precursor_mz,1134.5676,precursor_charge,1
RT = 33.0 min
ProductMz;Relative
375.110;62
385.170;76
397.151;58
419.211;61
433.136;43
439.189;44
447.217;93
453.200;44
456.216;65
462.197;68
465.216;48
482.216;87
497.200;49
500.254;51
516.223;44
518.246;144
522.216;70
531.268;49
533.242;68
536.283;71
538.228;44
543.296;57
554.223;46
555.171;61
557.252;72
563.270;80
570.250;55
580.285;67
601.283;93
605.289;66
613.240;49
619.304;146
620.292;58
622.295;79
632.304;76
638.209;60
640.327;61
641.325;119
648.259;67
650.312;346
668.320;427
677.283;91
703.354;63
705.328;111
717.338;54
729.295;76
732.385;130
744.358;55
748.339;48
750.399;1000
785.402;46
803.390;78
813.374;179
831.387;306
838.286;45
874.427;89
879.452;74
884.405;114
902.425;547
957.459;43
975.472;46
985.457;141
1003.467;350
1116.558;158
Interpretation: SPAEPSVYATL
Assignment confidence: confident
PTMs: none; Matched intensity: 61%; Backbone bonds with an ion: 7 of 10; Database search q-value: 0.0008; Measured neutral mass: 1133.560 Da; Residues whose order the peaks leave open: S1-A3, S6-V7
Ion assignments:
750.399  y7
879.452  y8
385.170  b4
482.216  b5
668.320  b7
831.387  b8
902.425  b9
1003.467  b10
732.385  y7-H2O
650.312  b7-H2O
813.374  b8-H2O
884.405  b9-H2O
985.457  b10-H2O
640.327  a7
803.390  a8
874.427  a9
975.472  a10
1116.558  precursor-H2O
447.217  int. PSVY
619.304  int. PSVYAT

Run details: Sample: Homo sapiens. Experimental condition: material: pleural effusion cells; clinical group: epithelioid malignant pleural mesothelioma; extract: HLA class I peptides (W6/32 immunoprecipitation). No enzymatic digestion preceded the measurement of these peptides. Data acquired on Bruker Daltonics timsTOF series.